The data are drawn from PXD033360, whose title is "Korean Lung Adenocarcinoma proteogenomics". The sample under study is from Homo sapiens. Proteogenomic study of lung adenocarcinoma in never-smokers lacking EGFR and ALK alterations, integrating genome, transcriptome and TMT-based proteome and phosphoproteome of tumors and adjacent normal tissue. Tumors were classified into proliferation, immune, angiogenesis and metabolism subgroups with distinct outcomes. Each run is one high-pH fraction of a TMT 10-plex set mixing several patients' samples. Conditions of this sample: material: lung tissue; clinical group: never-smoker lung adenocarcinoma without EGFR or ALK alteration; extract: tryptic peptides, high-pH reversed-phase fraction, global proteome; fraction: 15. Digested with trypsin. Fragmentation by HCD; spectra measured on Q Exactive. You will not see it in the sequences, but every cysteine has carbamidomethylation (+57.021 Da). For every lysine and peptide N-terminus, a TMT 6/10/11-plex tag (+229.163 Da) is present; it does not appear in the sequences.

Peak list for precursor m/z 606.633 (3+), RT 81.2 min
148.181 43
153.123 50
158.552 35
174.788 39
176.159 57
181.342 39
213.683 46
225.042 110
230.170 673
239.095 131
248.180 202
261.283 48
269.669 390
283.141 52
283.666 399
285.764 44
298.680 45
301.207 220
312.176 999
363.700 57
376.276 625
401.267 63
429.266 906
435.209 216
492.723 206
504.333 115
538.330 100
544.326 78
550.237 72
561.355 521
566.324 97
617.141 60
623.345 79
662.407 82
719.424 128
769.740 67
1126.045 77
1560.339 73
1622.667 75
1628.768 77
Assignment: AQHGMDDDGTGQK
Reliability: 99%
Runners-up: none in contention
Modifications: only the fixed ones | Calculated mass: 1816.8780 Da | Bond coverage: 11 of 12 | Source protein: Gelsolin (GSN, P06396) | Specificity: one end was not made by the enzyme | Residues whose order the peaks leave open: M5-D6
Peaks accounted for:
- y1, 376.276
- y2, 504.333
- y3, 561.355
- y4, 662.407
- y5, 719.424
- b1, 301.207
- b2, 429.266
- b3, 566.324
- b3++, 283.666
- b4, 623.345
- b4++, 312.176
- b6++, 435.209
- b7++, 492.723
- b8++, 550.237
- y3-NH3, 544.326
- a2, 401.267
- a3, 538.330
- cleaved tag, 230.170